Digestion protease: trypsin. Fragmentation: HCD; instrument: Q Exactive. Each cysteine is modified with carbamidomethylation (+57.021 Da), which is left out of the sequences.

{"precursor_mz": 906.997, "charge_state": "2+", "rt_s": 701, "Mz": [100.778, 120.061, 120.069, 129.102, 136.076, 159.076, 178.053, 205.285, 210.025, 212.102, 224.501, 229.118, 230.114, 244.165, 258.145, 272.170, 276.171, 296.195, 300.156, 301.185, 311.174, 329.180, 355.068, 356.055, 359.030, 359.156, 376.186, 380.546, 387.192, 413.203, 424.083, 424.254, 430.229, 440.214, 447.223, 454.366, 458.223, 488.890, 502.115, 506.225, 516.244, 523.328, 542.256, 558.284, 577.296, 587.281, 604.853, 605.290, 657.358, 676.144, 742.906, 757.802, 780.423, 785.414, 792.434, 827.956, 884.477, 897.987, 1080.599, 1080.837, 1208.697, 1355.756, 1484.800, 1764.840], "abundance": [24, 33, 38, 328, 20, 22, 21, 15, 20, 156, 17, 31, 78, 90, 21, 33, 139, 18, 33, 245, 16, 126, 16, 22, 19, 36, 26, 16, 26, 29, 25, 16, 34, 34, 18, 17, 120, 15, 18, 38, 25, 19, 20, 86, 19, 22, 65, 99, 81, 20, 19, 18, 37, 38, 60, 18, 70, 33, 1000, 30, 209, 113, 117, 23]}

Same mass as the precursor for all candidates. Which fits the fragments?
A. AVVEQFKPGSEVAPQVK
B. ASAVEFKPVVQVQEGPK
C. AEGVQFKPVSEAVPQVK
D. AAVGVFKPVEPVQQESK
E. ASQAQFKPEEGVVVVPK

Choice B, ASAVEFKPVVQVQEGPK. In terms of matched b and y ions, the counts are 0 for A, 20 for B, 0 for C, 0 for D and 5 for E.

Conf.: 99%
Ions assigned: y1-H2O+ = 129.102 | b2+ = 159.076 | b3-H2O+ = 212.102 | int. VE = 229.118 | b3+ = 230.114 | y2+ = 244.165 | int. SAV = 258.145 | int. FK = 276.171 | int. PVV = 296.195 | int. AVE = 300.156 | y3+ = 301.185 | b4-H2O+ = 311.174 | b4+ = 329.180 | int. VEF = 376.186 | y4-NH3+ = 413.203 | int. PVVQ = 424.254 | y4+ = 430.229 | b5-H2O+ = 440.214 | int. AVEF = 447.223 | b5+ = 458.223 | y5+ = 558.284 | a6+ = 577.296 | b6-H2O+ = 587.281 | y11++ = 604.853 | b6+ = 605.290 | y6+ = 657.358 | y13++ = 742.906 | y7+ = 785.414 | y14++ = 792.434 | y15++ = 827.956 | y8+ = 884.477 | precursor-H2O++ = 897.987 | y10+ = 1080.599 | y11+ = 1208.697 | y12+ = 1355.756 | y13+ = 1484.800